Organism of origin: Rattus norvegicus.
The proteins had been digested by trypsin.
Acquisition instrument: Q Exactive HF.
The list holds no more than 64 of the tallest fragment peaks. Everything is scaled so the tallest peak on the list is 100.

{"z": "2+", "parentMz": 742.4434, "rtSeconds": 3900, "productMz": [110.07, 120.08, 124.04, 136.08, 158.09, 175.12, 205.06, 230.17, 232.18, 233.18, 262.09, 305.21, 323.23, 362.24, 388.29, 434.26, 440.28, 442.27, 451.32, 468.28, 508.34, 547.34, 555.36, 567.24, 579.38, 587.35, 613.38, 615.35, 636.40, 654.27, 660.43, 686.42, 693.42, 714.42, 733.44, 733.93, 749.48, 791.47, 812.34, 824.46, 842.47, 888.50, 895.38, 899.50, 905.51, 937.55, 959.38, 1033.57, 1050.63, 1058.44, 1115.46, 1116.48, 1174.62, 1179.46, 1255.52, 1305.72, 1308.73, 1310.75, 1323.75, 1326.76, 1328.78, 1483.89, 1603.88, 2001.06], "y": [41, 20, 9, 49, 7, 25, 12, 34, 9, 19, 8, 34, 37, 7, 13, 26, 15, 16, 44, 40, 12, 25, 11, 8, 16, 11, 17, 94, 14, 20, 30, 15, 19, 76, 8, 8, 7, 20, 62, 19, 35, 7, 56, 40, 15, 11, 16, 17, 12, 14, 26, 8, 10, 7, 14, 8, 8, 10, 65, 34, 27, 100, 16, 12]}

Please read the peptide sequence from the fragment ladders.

A neutral mass of 1482.872 Da follows from the precursor at m/z 742.4434 with charge 2+.

For the y series, read from the C-terminus and start from water plus a proton (19.018):
y1 451.32: +432.30 = K(+304.21)
y2 579.38: +128.06 = Q
y3 693.42: +114.04 = N
y4 824.46: +131.04 = M
y5 937.55: +113.09 = L/I
y6 1050.63: +113.08 = L/I
From the last y ion to the whole peptide (MH+): 433.25 = E with the terminal +304.21

b series read N-terminus first; origin at a proton (1.007):
b1 434.26: +433.25 = E with the terminal +304.21
b2 547.34: +113.08 = L/I
b3 660.43: +113.09 = L/I
b4 791.47: +131.04 = M
b5 905.51: +114.04 = N
b6 1033.57: +128.06 = Q
Mass difference, last b ion to MH+ minus H2O: 432.30 = K(+304.21)

For the matched peptide, [TMTpro]-ELLMNQK[TMTpro], the calculated mass is 1482.873 Da. The steps do not tell L from I, so the letters chosen there are not shown by the ladders.

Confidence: 99%
Annotation: 305.21 is cleaved tag, 434.26 is b1, 451.32 is y1, 547.34 is b2, 579.38 is y2, 660.43 is b3, 693.42 is y3, 733.44 is p-H2O++, 733.93 is p-NH3++, 791.47 is b4, 824.46 is y4, 905.51 is b5, 937.55 is y5, 1033.57 is b6, 1050.63 is y6